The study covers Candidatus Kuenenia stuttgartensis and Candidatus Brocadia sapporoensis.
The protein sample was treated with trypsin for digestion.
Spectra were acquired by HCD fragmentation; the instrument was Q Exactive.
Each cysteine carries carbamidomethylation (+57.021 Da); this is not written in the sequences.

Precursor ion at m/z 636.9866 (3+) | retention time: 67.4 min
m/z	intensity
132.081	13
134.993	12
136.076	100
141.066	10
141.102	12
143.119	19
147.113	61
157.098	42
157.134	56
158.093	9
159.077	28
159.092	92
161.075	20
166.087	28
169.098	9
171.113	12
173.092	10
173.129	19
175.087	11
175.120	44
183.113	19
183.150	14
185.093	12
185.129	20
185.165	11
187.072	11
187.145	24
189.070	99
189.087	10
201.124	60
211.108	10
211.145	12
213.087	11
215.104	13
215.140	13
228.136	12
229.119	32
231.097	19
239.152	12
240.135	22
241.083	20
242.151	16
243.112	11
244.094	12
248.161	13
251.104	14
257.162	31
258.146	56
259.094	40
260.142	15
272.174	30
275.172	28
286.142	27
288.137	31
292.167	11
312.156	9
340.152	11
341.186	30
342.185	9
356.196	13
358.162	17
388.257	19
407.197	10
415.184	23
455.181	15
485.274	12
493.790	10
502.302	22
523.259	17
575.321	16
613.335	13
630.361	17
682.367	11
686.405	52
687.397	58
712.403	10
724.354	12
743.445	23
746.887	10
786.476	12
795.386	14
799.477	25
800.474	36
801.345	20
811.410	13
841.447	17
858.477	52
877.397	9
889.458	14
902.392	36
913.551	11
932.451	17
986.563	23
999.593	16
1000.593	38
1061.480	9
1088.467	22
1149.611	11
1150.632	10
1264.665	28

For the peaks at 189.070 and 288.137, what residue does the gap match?
The gap amounts to 99.067; the matching residue is valine (V) at residue mass 99.068.

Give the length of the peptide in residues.
16 residues long.

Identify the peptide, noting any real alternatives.
1. MGVEEVDYKDIQNLQK - 0.99

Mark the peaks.
y1 147.113, y2 275.172, y3 388.257, y4 502.302, y5 630.361, y6 743.445, y7 858.477, y8 986.563, y8++ 493.790, y9++ 575.321, y10 1264.665, y11++ 682.367, y12++ 746.887, y13++ 811.410, y15++ 889.458, b2 189.070, b3 288.137, y2-H2O 257.162, y2-NH3 258.146, y4-NH3 485.274, y5-NH3 613.335, y7-NH3 841.447, a2 161.075, a3 260.142, int(GVE) 286.142, int(VEE-H2O) 340.152, int(IQN) 356.196, int(VEE) 358.162, int(DYK) 407.197, int(GVEE) 415.184, imm. Y 136.076

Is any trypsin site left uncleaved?
Number missed: 1, directly after K9.

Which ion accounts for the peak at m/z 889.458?
The peak at m/z 889.458 is assigned to y15++, which represents the last 15 residues (GVEEVDYKDIQNLQK), charge 2+.